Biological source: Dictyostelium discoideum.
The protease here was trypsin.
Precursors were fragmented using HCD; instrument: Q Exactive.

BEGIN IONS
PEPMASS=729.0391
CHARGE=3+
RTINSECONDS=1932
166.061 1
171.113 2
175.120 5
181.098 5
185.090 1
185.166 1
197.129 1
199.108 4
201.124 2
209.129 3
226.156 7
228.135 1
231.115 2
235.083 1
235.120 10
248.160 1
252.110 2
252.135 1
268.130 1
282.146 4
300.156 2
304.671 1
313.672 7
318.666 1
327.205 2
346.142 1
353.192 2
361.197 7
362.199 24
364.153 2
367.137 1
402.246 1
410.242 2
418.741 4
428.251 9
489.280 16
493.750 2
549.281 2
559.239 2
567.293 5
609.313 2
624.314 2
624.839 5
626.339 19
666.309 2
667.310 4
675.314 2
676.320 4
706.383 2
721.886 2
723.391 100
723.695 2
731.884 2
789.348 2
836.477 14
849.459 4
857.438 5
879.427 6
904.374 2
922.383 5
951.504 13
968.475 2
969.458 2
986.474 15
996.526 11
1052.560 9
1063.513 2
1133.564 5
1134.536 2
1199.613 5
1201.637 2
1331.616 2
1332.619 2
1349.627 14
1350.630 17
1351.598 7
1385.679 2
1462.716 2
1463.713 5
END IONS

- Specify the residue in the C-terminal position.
  Arginine (R).

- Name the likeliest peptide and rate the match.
  1) KPTTPTSSGEFTDIPHSNIR | high

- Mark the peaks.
  y_1: 175.120
y_3: 402.246
y_4: 489.280
y_5^2: 313.672
y_6: 723.391
y_6^2: 362.199
y_7: 836.477
y_7^2: 418.741
y_8: 951.504
y_9: 1052.560
y_10: 1199.613
y_12: 1385.679
y_16^2: 879.427
b_2: 226.156
b_3: 327.205
b_4: 428.251
b_9: 857.438
b_10: 986.474
b_10^2: 493.750
b_13: 1349.627
b_13^2: 675.314
b_14: 1462.716
y_6-H2O^2: 353.192
b_2-NH3: 209.129
b_4-H2O: 410.242
b_6-H2O^2: 304.671
b_10-H2O: 968.475
b_10-NH3: 969.458
b_13-H2O: 1331.616
b_13-H2O^2: 666.309
PT-CO internal: 171.113
PT-H2O internal: 181.098
PT internal: 199.108
NI internal: 228.135
PH internal: 235.120
PTT-H2O internal: 282.146
PTT internal: 300.156
FTD-H2O internal: 346.142
FTD internal: 364.153
PHSNI internal: 549.281
PTSSGE internal: 559.239
b_13-H2O iso1: 1332.619
b_13 iso1: 1350.630